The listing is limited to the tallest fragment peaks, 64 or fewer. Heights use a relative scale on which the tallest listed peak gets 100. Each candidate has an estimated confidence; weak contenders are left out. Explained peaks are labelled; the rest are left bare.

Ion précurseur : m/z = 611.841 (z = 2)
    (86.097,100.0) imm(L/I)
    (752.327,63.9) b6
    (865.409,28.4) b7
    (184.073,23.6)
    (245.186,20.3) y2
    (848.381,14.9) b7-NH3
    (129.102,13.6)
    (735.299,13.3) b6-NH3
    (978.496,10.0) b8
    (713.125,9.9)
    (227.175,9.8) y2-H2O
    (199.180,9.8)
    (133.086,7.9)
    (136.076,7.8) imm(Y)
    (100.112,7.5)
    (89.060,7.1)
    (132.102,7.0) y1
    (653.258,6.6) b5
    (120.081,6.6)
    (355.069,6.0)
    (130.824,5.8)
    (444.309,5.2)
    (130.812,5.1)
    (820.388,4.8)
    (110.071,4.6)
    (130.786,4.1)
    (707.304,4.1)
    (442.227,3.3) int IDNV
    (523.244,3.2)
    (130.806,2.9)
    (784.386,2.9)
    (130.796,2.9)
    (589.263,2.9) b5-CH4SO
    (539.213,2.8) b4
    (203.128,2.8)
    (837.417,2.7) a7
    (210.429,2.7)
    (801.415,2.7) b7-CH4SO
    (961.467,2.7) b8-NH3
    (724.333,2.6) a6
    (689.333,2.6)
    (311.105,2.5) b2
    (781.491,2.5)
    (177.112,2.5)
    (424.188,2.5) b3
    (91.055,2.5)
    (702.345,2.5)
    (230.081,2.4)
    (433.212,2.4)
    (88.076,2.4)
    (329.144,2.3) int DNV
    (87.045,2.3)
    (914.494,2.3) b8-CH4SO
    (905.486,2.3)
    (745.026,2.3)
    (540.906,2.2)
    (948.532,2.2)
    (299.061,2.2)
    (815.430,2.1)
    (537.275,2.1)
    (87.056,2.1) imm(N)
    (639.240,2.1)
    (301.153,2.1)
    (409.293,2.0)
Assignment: YM(+15.99)IDNVILLI
Confidence in the match: very high
Competing matches: nothing close
Mods: oxidation on M2 | Elemental formula: C57H95N11O16S | Cleavages seen: 8 of 9 | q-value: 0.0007 | From protein: V-type proton ATPase subunit d 1 (ATP6V0D1, P61421) | Location: 104-113 | Species: Homo sapiens

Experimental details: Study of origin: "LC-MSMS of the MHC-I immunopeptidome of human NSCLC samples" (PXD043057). The sample derives from Homo sapiens. Sample conditions: material: lung tumor tissue; clinical group: non-small cell lung carcinoma; extract: MHC class I immunoprecipitation (W6/32), eluted peptides. No protease was used to prepare these peptides. Which instrument? orbitrap.